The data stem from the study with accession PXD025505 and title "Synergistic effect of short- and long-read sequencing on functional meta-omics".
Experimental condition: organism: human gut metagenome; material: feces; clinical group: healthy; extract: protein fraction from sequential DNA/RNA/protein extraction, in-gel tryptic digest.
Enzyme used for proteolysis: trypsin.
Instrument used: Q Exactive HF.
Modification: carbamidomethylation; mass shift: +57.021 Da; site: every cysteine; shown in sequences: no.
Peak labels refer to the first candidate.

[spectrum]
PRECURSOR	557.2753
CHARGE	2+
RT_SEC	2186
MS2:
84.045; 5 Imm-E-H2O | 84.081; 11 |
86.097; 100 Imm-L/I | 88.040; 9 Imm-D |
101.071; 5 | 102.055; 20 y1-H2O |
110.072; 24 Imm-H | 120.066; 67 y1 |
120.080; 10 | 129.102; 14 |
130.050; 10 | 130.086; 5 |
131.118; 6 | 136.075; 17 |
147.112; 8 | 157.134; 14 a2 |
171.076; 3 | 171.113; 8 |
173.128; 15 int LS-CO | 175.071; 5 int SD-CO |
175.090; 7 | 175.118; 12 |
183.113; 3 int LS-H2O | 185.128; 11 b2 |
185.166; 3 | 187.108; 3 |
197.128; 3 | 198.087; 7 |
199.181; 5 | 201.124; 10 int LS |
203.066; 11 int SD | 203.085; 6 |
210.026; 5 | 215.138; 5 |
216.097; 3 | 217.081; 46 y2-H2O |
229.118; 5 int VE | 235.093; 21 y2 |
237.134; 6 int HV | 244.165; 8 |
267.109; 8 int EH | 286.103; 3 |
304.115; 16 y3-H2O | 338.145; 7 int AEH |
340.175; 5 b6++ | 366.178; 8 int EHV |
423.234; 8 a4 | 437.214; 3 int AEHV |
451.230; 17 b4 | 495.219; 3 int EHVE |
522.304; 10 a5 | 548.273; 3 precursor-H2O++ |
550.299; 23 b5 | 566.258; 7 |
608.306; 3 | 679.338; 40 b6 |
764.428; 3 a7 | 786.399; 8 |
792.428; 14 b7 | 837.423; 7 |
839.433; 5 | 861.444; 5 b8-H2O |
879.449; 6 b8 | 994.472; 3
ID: LAEHVELSDT (0.99)
Modified residues: none | Calculated mass: 1112.5350 Da | Share of listed intensity explained: 73% | Measured neutral mass: 1112.536 Da